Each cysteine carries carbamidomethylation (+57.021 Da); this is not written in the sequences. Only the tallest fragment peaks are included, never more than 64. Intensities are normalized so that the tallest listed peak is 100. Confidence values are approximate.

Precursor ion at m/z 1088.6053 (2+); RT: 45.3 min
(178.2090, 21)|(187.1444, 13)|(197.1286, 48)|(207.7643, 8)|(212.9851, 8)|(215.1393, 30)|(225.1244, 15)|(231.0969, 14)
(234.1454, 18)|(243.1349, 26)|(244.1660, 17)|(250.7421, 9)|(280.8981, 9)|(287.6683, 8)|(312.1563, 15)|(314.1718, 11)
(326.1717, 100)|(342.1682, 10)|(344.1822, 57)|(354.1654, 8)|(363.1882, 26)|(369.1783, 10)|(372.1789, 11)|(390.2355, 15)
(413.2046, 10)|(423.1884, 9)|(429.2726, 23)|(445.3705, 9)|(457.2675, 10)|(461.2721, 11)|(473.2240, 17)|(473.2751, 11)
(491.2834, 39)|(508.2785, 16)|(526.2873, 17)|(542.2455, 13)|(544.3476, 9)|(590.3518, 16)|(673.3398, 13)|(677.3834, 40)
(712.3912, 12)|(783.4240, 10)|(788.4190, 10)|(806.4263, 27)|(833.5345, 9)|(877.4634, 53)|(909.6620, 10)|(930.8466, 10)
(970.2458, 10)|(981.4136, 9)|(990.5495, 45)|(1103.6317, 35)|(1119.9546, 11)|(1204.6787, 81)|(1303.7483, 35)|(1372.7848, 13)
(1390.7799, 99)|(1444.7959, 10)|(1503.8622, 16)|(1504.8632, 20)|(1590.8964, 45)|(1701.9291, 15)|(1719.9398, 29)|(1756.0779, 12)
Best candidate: LTEIESLSVTLLAESVKSEK (high)
Modifications: none
Mass error: +3.4 ppm
Bonds covered: 16 of 19
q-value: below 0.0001
Taxon: Flavobacterium johnsoniae
Observed mass: 2175.196 Da
Fragment ions: 363.19 = y3, 491.28 = y4, 590.35 = y5, 677.38 = y6, 806.43 = y7, 877.46 = y8, 990.55 = y9, 1103.63 = y10, 1204.68 = y11, 1303.75 = y12, 1390.78 = y13, 1503.86 = y14, 1590.90 = y15, 1719.94 = y16, 215.14 = b2, 344.18 = b3, 457.27 = b4, 673.34 = b6, 473.28 = y4-18, 788.42 = y7-18, 1701.93 = y16-18, 197.13 = b2-18, 326.17 = b3-18, 187.14 = a2, 429.27 = a4, 225.12 = int EI-18, 231.10 = int TE, 243.13 = int EI, 314.17 = int LAE, 354.17 = int EIE-18, 372.18 = int EIE, 473.22 = int TEIE, 1504.86 = y14+i

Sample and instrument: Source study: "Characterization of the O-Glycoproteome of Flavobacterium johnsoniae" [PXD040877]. Sample species: Flavobacterium johnsoniae UW101. Sample conditions: strain: UW101; extract: SDS-PAGE gel bands, trypsin digest. Enzymatic digestion was performed using trypsin. These spectra were measured on Orbitrap Fusion Lumos.